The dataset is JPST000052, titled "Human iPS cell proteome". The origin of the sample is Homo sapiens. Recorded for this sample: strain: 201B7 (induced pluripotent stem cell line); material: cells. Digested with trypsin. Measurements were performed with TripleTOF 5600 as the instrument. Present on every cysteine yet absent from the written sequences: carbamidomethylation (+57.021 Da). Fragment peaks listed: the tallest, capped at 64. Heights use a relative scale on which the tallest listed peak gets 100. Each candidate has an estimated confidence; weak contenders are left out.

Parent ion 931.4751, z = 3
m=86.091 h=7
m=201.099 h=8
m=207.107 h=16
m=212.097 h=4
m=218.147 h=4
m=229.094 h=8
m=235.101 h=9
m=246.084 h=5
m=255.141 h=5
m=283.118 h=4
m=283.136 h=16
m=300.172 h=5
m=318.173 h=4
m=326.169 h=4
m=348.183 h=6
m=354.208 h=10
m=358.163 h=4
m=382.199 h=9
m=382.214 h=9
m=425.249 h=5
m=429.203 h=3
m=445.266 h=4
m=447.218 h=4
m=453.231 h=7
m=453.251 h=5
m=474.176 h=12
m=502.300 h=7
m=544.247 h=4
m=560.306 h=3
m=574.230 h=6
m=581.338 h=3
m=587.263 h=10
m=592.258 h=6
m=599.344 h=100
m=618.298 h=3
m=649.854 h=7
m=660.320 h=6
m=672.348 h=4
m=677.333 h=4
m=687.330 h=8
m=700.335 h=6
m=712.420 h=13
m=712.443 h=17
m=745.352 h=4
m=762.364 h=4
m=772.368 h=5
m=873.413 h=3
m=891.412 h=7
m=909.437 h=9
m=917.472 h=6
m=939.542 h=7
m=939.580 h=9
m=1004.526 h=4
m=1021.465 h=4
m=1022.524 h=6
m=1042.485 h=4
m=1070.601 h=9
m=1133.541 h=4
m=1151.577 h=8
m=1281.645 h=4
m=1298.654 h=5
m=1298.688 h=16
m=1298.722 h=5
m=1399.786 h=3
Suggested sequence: SFLDELGFLEIETPMMNIIPGGAVAK (prob. 0.90)
Error: -5.1 ppm
Share of listed intensity explained: 66%
Bond coverage: 16 of 25
Neutral mass: 2791.403 Da
Order not fixed by the main ion series: S1-F2, D4-E5, L6-G7, I11-E12, P14-M15, N17-I18, G22-V24, A25-K26
Annotation:
* 599.344 = y7
* 712.443 = y8
* 1298.688 = y13
* 283.136 = int(PGGA)
* 207.107 = a2
* 474.176 = int(PMMN)
* 587.263 = int(PMMNI)
* 909.437 = b8
* 1070.601 = y11
* 939.580 = y10
* 235.101 = b2
* 382.214 = int(PGGAV)
* 687.330 = b6-H2O
* 1151.577 = b10
* 502.300 = y6
* 649.854 = y13²⁺
* 891.412 = b8-H2O
* 592.258 = b5
* 574.230 = b5-H2O
* 1022.524 = b9
* 348.183 = b3
* 300.172 = y7²⁺
* 453.251 = int(PGGAVA)
* 218.147 = y2
* 762.364 = b7
* 1004.526 = b9-H2O
* 1281.645 = y13-NH3
* 358.163 = int(LDE)
* 447.218 = int(ELGF)
* 1133.541 = b10-H2O
* 445.266 = y5
* 1399.786 = y14